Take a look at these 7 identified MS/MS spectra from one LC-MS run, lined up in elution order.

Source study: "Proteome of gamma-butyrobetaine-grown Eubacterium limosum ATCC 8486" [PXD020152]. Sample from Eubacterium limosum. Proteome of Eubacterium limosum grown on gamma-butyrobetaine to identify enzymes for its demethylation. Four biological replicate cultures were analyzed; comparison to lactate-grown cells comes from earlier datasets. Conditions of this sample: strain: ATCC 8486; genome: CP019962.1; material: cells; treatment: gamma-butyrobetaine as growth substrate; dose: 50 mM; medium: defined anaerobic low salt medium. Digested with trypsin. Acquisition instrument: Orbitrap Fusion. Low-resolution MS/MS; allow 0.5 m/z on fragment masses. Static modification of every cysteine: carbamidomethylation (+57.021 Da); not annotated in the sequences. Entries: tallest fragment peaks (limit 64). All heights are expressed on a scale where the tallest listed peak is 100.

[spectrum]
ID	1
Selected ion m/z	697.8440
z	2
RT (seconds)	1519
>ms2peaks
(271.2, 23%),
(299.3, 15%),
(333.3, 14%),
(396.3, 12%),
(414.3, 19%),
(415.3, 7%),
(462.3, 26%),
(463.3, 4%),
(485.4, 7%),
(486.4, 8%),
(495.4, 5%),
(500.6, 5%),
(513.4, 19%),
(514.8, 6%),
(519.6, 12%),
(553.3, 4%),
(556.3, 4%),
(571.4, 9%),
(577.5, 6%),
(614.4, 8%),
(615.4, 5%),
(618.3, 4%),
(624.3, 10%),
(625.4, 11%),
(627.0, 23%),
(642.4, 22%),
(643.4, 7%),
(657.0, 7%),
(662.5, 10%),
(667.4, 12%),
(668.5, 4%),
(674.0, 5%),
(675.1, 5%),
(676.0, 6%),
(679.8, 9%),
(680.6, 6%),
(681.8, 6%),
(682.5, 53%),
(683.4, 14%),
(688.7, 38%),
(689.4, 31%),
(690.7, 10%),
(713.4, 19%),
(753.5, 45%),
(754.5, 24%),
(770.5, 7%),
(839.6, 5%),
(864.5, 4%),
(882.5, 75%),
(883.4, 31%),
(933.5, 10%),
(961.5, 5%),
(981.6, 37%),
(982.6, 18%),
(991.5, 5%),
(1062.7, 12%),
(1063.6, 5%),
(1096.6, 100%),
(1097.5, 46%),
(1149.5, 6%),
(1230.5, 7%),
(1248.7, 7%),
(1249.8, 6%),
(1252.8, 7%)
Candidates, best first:
- AAGVDVEAGYESVK (almost certain, 99%)
Calculated mass: 1393.6725 Da | Matched intensity: 80% | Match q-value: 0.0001 | Order not fixed by the main ion series: G3-V4
Matched peaks: [(1096.6, "y10+"), (882.5, "y8+"), (682.5, "y6+"), (1097.5, "y10+ M+1"), (753.5, "y7+"), (688.7, "p-H2O++"), (981.6, "y9+"), (883.4, "y8+ M+1"), (462.3, "y4+"), (754.5, "y7+ M+1"), (271.2, "a4+"), (627.0, "y12++"), (642.4, "b7+"), (513.4, "b6+"), (713.4, "b8+"), (414.3, "b5+"), (982.6, "y9+ M+1"), (299.3, "b4+"), (333.3, "y3+"), (683.4, "y6+ M+1"), (396.3, "b5-H2O+"), (1062.7, "b11+"), (625.4, "y5+"), (933.5, "b10+"), (662.5, "y13++"), (614.4, "a7+"), (485.4, "a6+"), (643.4, "b7+ M+1"), (1248.7, "b13+"), (1252.8, "y12+"), (415.3, "b5+ M+1"), (770.5, "b9+"), (1249.8, "b13+ M+1"), (1149.5, "b12+"), (1063.6, "b11+ M+1"), (495.4, "b6-H2O+"), (864.5, "y8-H2O+"), (463.3, "y4+ M+1")]

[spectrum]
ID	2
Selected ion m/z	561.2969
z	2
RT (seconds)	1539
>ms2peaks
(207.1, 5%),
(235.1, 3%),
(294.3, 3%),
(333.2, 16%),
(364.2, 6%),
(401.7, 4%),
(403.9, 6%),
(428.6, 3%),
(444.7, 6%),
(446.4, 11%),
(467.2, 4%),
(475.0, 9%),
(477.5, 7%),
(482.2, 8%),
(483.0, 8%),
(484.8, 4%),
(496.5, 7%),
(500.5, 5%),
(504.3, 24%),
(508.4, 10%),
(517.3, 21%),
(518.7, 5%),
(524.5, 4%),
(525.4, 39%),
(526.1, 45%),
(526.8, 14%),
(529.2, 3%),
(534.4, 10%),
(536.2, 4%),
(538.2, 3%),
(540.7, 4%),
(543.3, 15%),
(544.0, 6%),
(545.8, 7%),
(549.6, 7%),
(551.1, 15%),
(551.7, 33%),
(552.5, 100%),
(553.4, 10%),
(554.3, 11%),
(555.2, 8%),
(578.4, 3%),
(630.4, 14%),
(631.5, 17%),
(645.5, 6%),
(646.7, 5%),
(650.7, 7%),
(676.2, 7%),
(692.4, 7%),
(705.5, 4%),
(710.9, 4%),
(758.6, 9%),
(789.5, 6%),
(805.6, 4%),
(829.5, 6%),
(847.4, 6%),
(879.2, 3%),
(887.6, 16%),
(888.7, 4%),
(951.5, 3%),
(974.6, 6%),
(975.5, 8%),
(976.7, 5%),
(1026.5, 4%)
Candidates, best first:
- AYEQLALGEK (almost certain, 99%)
Calculated mass: 1120.5764 Da | Matched intensity: 41% | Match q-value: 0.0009 | Order not fixed by the main ion series: G8-E9
Matched peaks: [(552.5, "p-H2O++"), (526.1, "y9++"), (517.3, "y5+"), (333.2, "y3+"), (887.6, "y8+"), (630.4, "y6+"), (446.4, "y4+"), (758.6, "y7+"), (975.5, "b9+"), (829.5, "b8-NH3+"), (364.2, "b3+"), (789.5, "b7+"), (207.1, "a2+"), (976.7, "b9+ M+1"), (888.7, "y8+ M+1"), (235.1, "b2+")]

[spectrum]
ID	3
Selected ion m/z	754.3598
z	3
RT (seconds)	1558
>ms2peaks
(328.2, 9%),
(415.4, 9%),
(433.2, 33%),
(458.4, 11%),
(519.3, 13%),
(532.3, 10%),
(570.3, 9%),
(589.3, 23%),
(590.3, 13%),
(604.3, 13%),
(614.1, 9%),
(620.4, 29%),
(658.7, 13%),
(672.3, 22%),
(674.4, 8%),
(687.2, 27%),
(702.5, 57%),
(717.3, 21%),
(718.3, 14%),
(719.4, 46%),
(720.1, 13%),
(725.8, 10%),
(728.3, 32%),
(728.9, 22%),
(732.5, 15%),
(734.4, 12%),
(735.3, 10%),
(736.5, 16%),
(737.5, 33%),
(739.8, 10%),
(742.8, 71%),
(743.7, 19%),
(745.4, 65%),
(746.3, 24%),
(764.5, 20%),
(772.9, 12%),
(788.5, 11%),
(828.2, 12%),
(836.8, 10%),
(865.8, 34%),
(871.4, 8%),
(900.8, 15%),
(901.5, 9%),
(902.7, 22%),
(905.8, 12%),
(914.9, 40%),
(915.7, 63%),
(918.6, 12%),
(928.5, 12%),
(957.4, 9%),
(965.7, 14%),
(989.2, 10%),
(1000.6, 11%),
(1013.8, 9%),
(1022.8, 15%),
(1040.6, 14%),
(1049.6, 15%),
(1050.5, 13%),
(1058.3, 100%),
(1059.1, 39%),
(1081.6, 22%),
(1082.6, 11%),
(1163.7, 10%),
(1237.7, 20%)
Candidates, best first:
- VGDSVTLQQAGDNSTAQGVTNAQ (highly likely, 90%)
Calculated mass: 2260.0567 Da | Matched intensity: 32% | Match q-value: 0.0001 | Order not fixed by the main ion series: V1-V5, T6-L7, A10-T15
Matched peaks: [(1058.3, "b22++"), (914.9, "b19++"), (865.8, "b18++"), (433.2, "y4+"), (737.5, "b15++"), (728.3, "b15-H2O++"), (589.3, "y6+"), (672.3, "b7+"), (717.3, "y7+"), (1022.8, "b21++"), (965.7, "b20++"), (928.5, "b9+"), (772.9, "b16++"), (458.4, "b5+"), (788.5, "y8+"), (532.3, "y5+"), (871.4, "y9-H2O+")]

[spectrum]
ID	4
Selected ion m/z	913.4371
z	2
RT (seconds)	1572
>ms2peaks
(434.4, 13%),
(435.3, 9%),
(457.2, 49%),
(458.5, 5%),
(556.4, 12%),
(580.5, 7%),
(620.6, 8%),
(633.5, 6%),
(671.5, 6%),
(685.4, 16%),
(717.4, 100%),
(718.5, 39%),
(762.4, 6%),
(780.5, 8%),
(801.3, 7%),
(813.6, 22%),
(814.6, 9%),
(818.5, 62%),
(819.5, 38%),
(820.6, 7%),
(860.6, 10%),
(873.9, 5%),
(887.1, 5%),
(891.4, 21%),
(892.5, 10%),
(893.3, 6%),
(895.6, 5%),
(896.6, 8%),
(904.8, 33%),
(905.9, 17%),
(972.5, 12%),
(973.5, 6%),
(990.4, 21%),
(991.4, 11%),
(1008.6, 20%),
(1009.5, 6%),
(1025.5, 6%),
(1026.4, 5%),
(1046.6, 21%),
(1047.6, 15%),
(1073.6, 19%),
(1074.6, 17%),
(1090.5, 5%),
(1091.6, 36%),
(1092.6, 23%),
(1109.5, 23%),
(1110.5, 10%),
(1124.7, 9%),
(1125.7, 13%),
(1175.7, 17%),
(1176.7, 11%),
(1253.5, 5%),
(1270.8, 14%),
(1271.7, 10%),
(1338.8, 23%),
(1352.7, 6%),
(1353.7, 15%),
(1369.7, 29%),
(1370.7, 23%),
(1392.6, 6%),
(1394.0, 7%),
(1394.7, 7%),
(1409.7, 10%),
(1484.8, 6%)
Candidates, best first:
- TVSEAYEEVTPSVATDK (almost certain, 99%)
Calculated mass: 1824.8629 Da | Matched intensity: 59% | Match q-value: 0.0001 | Order not fixed by the main ion series: T1-V2, S3-E4, E8-V9, P11-V13, A14-K17
Matched peaks: [(717.4, "y7+"), (818.5, "y8+"), (718.5, "y7+ M+1"), (819.5, "y8+ M+1"), (1091.6, "b10-H2O+"), (904.8, "p-H2O++"), (1109.5, "b10+"), (1092.6, "b10-H2O+ M+1"), (1338.8, "y12+"), (813.6, "y15++"), (990.4, "b9-H2O+"), (891.4, "b8-H2O+"), (1046.6, "y10+"), (1008.6, "b9+"), (1175.7, "y11+"), (1047.6, "y10+ M+1"), (434.4, "y4+"), (991.4, "b9-H2O+ M+1"), (1176.7, "y11+ M+1"), (1110.5, "b10+ M+1"), (892.5, "b8-H2O+ M+1"), (1409.7, "y13+"), (780.5, "b7+"), (1009.5, "b9+ M+1"), (633.5, "b6-H2O+"), (762.4, "b7-H2O+")]

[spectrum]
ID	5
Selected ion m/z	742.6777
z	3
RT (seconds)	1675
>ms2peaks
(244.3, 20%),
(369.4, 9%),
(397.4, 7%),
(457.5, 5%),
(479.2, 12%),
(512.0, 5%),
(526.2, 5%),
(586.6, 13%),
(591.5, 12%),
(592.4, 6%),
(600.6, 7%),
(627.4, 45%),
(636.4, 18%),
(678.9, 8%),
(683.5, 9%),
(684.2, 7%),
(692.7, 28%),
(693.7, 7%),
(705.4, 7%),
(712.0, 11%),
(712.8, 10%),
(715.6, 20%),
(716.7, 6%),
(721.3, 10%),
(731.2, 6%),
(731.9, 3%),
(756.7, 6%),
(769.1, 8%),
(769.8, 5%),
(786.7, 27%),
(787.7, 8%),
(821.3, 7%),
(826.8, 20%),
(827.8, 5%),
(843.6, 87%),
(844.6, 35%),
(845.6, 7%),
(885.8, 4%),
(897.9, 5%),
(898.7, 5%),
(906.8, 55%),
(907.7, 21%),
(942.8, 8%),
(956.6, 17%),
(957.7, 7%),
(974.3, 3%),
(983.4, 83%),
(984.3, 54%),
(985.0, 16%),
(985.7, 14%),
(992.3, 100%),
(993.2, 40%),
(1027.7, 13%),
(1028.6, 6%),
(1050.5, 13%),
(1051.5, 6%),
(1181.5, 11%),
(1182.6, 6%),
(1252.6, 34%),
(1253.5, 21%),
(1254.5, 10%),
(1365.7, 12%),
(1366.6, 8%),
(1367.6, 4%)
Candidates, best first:
- EEGVCDGAHIMAIGAEENVPK (almost certain, 99%)
Calculated mass: 2225.0093 Da | Matched intensity: 61% | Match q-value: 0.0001 | Order not fixed by the main ion series: E1-V4, G7-A8, H9-M11, P20-K21
Matched peaks: [(992.3, "b19++"), (843.6, "y8+"), (983.4, "b19-H2O++"), (906.8, "y17++"), (844.6, "y8+ M+1"), (692.7, "b13++"), (786.7, "y7+"), (826.8, "y16++"), (244.3, "y2+"), (715.6, "y6+"), (956.6, "y9+"), (586.6, "y5+"), (1027.7, "y10+"), (591.5, "b11-H2O++"), (479.2, "y9++"), (712.0, "b14-H2O++"), (721.3, "b14++"), (683.5, "b13-H2O++"), (942.8, "b18++"), (769.1, "y15++"), (787.7, "y7+ M+1"), (705.4, "y13++"), (821.3, "b16++"), (600.6, "b11++"), (397.4, "b4-H2O+"), (957.7, "y9+ M+1"), (716.7, "y6+ M+1"), (1028.6, "y10+ M+1"), (756.7, "b15++"), (457.5, "y4+"), (885.8, "b17++")]

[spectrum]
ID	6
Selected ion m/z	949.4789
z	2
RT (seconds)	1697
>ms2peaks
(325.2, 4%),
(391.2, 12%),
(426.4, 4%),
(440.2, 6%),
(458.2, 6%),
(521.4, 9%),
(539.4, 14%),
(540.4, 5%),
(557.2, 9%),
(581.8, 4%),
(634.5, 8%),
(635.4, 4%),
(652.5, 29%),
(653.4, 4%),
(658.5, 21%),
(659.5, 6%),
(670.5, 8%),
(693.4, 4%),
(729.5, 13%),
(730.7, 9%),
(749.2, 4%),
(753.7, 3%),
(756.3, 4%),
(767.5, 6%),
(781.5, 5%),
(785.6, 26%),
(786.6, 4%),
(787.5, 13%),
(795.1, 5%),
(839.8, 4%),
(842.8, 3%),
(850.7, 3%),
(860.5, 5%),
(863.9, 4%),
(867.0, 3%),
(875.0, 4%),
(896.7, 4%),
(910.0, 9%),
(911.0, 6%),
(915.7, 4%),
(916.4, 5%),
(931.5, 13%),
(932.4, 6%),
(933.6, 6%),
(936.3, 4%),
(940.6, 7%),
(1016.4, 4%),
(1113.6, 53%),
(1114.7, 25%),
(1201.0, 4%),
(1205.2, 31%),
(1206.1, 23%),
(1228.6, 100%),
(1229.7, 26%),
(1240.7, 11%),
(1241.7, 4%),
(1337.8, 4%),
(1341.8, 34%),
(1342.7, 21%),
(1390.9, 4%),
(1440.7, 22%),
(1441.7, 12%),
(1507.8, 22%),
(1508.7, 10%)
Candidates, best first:
- ATATIVIDPNDEPAVTDR (almost certain, 99%)
Calculated mass: 1896.9429 Da | Matched intensity: 68% | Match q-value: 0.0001 | Order not fixed by the main ion series: A1-I5, P9-D11, A14-V15, T16-R18
Matched peaks: [(1228.6, "y11+"), (1113.6, "y10+"), (1341.8, "y12+"), (652.5, "b7-H2O+"), (785.6, "b8+"), (1229.7, "y11+ M+1"), (1114.7, "y10+ M+1"), (1440.7, "y13+"), (1507.8, "b15+"), (658.5, "y6+"), (1342.7, "y12+ M+1"), (539.4, "b6-H2O+"), (787.5, "y7+"), (1441.7, "y13+ M+1"), (391.2, "y3+"), (1240.7, "b12+"), (1508.7, "b15+ M+1"), (670.5, "b7+"), (940.6, "p-H2O++"), (767.5, "b8-H2O+"), (440.2, "b5-H2O+"), (659.5, "y6+ M+1"), (540.4, "b6-H2O+ M+1"), (786.6, "b8+ M+1"), (1337.8, "b13+"), (1241.7, "b12+ M+1"), (653.4, "b7-H2O+ M+1"), (1390.9, "b14-H2O+")]

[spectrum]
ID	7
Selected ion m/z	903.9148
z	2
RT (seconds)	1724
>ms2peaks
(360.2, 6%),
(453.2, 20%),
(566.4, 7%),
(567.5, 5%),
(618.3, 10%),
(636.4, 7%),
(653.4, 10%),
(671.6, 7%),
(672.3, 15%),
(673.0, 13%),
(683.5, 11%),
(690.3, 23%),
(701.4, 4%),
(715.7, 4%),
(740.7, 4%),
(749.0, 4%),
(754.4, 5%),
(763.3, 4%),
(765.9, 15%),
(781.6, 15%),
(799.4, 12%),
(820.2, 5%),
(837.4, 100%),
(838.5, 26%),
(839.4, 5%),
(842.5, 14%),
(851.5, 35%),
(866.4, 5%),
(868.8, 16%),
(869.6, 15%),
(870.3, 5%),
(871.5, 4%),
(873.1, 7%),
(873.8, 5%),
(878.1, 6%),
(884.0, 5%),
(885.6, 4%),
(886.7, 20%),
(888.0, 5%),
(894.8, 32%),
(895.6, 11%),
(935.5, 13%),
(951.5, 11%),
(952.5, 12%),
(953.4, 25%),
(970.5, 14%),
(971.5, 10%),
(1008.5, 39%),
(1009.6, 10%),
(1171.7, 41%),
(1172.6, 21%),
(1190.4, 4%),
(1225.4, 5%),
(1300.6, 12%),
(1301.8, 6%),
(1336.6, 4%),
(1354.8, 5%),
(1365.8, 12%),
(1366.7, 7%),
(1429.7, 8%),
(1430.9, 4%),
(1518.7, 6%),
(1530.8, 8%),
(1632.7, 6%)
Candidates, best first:
- YLTEEYGNPSSLYDR (almost certain, 99%)
Calculated mass: 1805.8108 Da | Matched intensity: 58% | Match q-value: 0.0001 | Order not fixed by the main ion series: Y1-L2, P9-S10, Y13-D14
Matched peaks: [(837.4, "y7+"), (1171.7, "y10+"), (1008.5, "y9+"), (894.8, "p-H2O++"), (838.5, "y7+ M+1"), (953.4, "b8-NH3+"), (1172.6, "y10+ M+1"), (453.2, "y3+"), (765.9, "y13++"), (970.5, "b8+"), (1300.6, "y11+"), (952.5, "b8-H2O+"), (799.4, "b6+"), (951.5, "y8+"), (618.3, "b5-H2O+"), (971.5, "b8+ M+1"), (1009.6, "y9+ M+1"), (653.4, "y5+"), (1530.8, "y13+"), (1429.7, "y12+"), (566.4, "y4+"), (1301.8, "y11+ M+1"), (1632.7, "b14+"), (360.2, "b3-H2O+"), (1354.8, "b12+"), (1336.6, "b12-H2O+")]